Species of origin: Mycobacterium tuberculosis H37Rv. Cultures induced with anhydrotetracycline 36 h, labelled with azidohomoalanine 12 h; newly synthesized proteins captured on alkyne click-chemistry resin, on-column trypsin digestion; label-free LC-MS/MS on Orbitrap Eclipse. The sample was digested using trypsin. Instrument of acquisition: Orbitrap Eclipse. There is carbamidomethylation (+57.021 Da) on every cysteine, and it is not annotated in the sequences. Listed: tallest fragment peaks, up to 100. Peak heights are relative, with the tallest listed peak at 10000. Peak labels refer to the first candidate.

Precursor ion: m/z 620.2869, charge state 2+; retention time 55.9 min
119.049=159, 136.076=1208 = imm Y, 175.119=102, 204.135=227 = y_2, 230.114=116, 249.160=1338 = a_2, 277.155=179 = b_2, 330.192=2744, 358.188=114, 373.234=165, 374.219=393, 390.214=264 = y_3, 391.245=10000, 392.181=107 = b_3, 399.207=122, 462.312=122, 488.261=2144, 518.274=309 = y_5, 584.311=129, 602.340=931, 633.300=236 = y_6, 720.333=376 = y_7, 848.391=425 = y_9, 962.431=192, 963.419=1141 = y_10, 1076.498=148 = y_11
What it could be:
* YLDGASN[Deamidated]GAWGK (prob. 0.99)
Calculated mass: 1238.5568 Da; Mass error: +2.0 ppm; Matched intensity: 25%; Organism: Mycobacterium tuberculosis; Observed mass: 1238.559 Da; Order not fixed by the main ion series: G4-A5, G8-A9, G11-K12